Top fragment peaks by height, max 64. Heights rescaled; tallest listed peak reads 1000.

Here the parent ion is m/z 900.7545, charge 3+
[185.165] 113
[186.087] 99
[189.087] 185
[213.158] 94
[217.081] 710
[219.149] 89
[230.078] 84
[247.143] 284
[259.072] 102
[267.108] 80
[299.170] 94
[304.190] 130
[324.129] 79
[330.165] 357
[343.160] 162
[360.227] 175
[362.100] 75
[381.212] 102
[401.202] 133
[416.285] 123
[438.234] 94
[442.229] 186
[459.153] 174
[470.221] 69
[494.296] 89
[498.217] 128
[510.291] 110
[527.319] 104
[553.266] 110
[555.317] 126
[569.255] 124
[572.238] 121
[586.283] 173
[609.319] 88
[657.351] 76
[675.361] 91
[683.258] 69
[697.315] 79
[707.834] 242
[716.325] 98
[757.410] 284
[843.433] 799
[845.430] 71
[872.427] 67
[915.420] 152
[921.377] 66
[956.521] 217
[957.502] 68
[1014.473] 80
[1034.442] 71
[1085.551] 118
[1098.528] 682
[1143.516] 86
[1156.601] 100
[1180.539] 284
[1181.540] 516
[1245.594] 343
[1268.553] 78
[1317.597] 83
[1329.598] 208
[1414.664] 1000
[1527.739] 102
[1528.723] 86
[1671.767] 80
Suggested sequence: SEIANAQDEAGSLPC[Carboxymethyl]AELPHDLSFK - 0.99
Modifications: carboxymethylation on C15
Chemical formula: C115H178N30O43S
Calculated monoisotopic mass: 2699.2385 Da
Error: +1.2 ppm
Neutral mass: 2699.242 Da
Interpreted peaks:
[185.165] 113 <?>
[186.087] 99 <int AN>
[189.087] 185 <a2>
[213.158] 94 <?>
[217.081] 710 <b2>
[219.149] 89 <?>
[230.078] 84 <?>
[247.143] 284 <?>
[259.072] 102 <int PC[Carboxymethyl]>
[267.108] 80 <?>
[299.170] 94 <int IAN>
[304.190] 130 <?>
[324.129] 79 <?>
[330.165] 357 <b3>
[343.160] 162 <?>
[360.227] 175 <?>
[362.100] 75 <int C[Carboxymethyl]AE>
[381.212] 102 <y3>
[401.202] 133 <b4>
[416.285] 123 <?>
[438.234] 94 <?>
[442.229] 186 <?>
[459.153] 174 <int PC[Carboxymethyl]AE>
[470.221] 69 <?>
[494.296] 89 <y4>
[498.217] 128 <b5-NH3>
[510.291] 110 <?>
[527.319] 104 <?>
[553.266] 110 <?>
[555.317] 126 <?>
[569.255] 124 <b6-NH3>
[572.238] 121 <int PC[Carboxymethyl]AEL>
[586.283] 173 <b6>
[609.319] 88 <y5>
[657.351] 76 <?>
[675.361] 91 <?>
[683.258] 69 <?>
[697.315] 79 <b7-NH3>
[707.834] 242 <y12++>
[716.325] 98 <?>
[757.410] 284 <?>
[843.433] 799 <y7>
[845.430] 71 <?>
[872.427] 67 <?>
[915.420] 152 <?>
[921.377] 66 <?>
[956.521] 217 <y8>
[957.502] 68 <?>
[1014.473] 80 <?>
[1034.442] 71 <?>
[1085.551] 118 <y9>
[1098.528] 682 <?>
[1143.516] 86 <?>
[1156.601] 100 <y10>
[1180.539] 284 <?>
[1181.540] 516 <?>
[1245.594] 343 <?>
[1268.553] 78 <?>
[1317.597] 83 <?>
[1329.598] 208 <?>
[1414.664] 1000 <y12>
[1527.739] 102 <y13>
[1528.723] 86 <?>
[1671.767] 80 <?>

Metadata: Species in the dataset: Callithrix jacchus and Mus musculus. Conditions of this sample: health: normal; time: adult; extract: postsynaptic density fraction. Enzyme used for proteolysis: trypsin. Instrument: Q Exactive HF-X; fragmentation: HCD.